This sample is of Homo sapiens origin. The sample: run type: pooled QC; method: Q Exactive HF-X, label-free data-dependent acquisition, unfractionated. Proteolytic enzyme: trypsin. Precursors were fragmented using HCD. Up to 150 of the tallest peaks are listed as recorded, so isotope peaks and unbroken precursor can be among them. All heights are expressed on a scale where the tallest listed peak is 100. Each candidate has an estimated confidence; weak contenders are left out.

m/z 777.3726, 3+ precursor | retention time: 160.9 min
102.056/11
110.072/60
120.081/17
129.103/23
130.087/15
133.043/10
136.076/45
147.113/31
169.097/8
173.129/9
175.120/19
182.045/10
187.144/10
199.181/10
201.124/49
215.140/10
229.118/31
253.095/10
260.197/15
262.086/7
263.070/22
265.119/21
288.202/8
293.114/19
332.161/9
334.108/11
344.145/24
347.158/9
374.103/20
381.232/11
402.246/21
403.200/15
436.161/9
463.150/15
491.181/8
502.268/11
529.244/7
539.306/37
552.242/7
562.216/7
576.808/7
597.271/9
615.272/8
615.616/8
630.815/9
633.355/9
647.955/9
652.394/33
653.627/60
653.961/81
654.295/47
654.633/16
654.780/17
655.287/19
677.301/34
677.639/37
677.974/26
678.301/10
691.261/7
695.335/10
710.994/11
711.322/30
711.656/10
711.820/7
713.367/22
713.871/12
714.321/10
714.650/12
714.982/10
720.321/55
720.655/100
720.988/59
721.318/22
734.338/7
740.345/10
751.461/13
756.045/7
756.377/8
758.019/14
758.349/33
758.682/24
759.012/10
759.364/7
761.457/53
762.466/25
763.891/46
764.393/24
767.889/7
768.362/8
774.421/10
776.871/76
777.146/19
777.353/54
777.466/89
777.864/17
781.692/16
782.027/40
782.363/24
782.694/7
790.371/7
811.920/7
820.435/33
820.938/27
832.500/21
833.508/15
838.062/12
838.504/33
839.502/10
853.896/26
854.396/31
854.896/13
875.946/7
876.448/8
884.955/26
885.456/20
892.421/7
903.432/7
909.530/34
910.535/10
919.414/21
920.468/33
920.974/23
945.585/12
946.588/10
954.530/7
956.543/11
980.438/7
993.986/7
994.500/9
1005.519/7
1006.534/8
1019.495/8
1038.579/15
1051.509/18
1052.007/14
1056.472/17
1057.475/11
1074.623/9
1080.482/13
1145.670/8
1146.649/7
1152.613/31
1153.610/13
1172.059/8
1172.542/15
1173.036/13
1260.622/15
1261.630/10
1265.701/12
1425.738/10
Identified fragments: 175.120 = y1 +R; 288.202 = y2 +L; 402.246 = y3 +N; 539.306 = y4 +H; 652.394 = y5 +L; 751.461 = y6 +V; 909.530 = y8 +AS; 1038.579 = y9 +E; 1152.613 = y10 +N; 576.808 = y10^2; 1265.701 = y11 +L; 633.355 = y11^2; 1425.738 = y12 +C(cam); 713.367 = y12^2; 763.891 = y13^2 +T; 820.435 = y14^2 +L; 884.955 = y15^2 +E; 920.468 = y16^2 +A; 993.986 = y17^2 +M(ox); 1051.509 = y18^2 +D; 229.118 = b2 +VE; 344.145 = b3 +D; 491.181 = b4 +M(ox); 562.216 = b5 +A; 691.261 = b6 +E; 811.920 = y14-17^2; 875.946 = y15-18^2; 740.345 = b7-64; 201.124 = a2; 756.045 = parent-64^3; 334.108 = internal-DM(ox)A; 463.150 = internal-EDM(ox)A; 102.056 = Imm-E; 110.072 = Imm-H; 133.043 = Imm-C(cam); 713.871 = y12^2 isotope; 756.377 = parent-64^3 isotope; 764.393 = y13^2 isotope; 820.938 = y14^2 isotope; 876.448 = y15-18^2 isotope; 885.456 = y15^2 isotope; 910.535 = y8 isotope; 920.974 = y16^2 isotope; 1052.007 = y18^2 isotope; 1153.610 = y10 isotope
Interpretation: VEDM(ox)AELTC(cam)LNEASVLHNLR (90%)
Precursor error: -3.5 ppm | Explained intensity: 29% | Backbone bonds with an ion: 17 of 19 | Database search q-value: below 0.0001 | Protein: Myosin-11 (MYH11, P35749) | Position in protein: 87-106 | Protein's organism: Homo sapiens | Neutral mass: 2329.096 Da | Order not shown by the fragments: V1-E2, A13-S14